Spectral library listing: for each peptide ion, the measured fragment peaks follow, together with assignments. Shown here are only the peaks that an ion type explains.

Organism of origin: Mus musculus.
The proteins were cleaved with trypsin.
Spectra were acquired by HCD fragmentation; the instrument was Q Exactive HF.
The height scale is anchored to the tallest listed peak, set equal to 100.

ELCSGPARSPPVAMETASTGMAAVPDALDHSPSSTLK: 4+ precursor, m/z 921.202
104.053 12 immonium M
129.103 9 y1-H2O
130.087 7 y1-NH3
147.113 11 y1
215.139 17 a2
243.134 9 b2
331.144 11 int. GMAA
499.743 8 b10²⁺
539.265 8 b11-H2O²⁺
548.269 10 b11²⁺
597.801 14 b12²⁺
624.313 10 b13-H2O²⁺
632.366 12 y6
633.321 31 b13²⁺
684.345 63 y13²⁺
698.844 15 b14²⁺
719.400 11 y7
733.879 15 y14²⁺
804.909 37 y16²⁺
814.388 13 b8
856.454 15 y8
870.437 15 y17²⁺
883.411 10 b9-H2O
898.947 45 y18²⁺
901.424 12 b9
949.471 21 y19²⁺
971.477 8 y9
992.987 40 y20²⁺
1028.505 20 y21²⁺
1155.598 10 y11
1194.592 16 b12
1247.621 9 b13-H2O
1265.631 24 b13
1367.684 100 y13
1396.675 12 b14
1466.741 8 y14
Reliability: 90%